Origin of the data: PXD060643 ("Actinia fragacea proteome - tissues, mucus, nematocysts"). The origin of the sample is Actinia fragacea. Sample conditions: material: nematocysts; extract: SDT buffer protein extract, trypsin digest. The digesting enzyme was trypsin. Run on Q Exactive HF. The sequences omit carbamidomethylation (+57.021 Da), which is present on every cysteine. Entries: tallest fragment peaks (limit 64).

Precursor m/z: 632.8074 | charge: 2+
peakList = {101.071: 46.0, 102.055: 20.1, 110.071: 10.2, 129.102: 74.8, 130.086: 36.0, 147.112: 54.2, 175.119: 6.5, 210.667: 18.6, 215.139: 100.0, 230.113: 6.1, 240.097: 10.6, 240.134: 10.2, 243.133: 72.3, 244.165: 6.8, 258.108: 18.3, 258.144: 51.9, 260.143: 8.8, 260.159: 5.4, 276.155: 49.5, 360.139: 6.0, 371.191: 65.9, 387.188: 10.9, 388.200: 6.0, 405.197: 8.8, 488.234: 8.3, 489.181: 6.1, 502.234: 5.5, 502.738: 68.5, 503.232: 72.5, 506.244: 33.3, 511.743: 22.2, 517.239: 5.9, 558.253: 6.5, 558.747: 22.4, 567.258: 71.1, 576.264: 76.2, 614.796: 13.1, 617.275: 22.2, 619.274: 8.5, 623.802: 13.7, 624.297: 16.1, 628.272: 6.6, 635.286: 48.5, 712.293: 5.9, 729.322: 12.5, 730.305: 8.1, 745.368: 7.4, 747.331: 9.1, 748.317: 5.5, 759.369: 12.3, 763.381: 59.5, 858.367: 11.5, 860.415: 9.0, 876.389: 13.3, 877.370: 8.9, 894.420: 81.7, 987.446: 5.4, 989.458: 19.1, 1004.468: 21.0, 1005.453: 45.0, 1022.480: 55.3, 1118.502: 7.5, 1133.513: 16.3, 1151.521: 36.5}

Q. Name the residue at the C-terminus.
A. Lysine, written K.

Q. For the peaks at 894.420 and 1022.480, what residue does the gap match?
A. The gap comes to 128.060. The residue that fits is glutamine (Q), residue mass 128.059.

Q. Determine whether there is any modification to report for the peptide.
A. Modifications to report: none.

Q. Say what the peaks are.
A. 147.112 -> y1; 276.155 -> y2; 405.197 -> y3; 506.244 -> y4; 635.286 -> y5; 763.381 -> y6; 894.420 -> y7; 1022.480 -> y8; 511.743 -> y8++; 1151.521 -> y9; 576.264 -> y9++; 243.133 -> b2; 371.191 -> b3; 502.234 -> b4; 759.369 -> b6; 860.415 -> b7; 989.458 -> b8; 1118.502 -> b9; 129.102 -> y1-H2O; 130.086 -> y1-NH3; 258.144 -> y2-H2O; 387.188 -> y3-H2O; 488.234 -> y4-H2O; 617.275 -> y5-H2O; 745.368 -> y6-H2O; 1004.468 -> y8-H2O; 1005.453 -> y8-NH3; 502.738 -> y8-H2O++; 503.232 -> y8-NH3++; 1133.513 -> y9-H2O; 567.258 -> y9-H2O++; 215.139 -> a2; 623.802 -> p-H2O++; 624.297 -> p-NH3++; 230.113 -> EQ-CO internal; 240.097 -> EQ-H2O internal; 258.108 -> EQ internal; 260.143 -> MK internal; 360.139 -> ETE internal; 388.200 -> QMK internal; 489.181 -> ETEE internal; 517.239 -> EQMK internal; 101.071 -> imm Q; 102.055 -> imm E

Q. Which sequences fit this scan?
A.
- IEQMKETEEK, 99%

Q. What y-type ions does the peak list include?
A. y1, y2, y3, y4, y5, y6, y7, y8 and y9.

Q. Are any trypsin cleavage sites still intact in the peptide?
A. Missed after K5; count 1.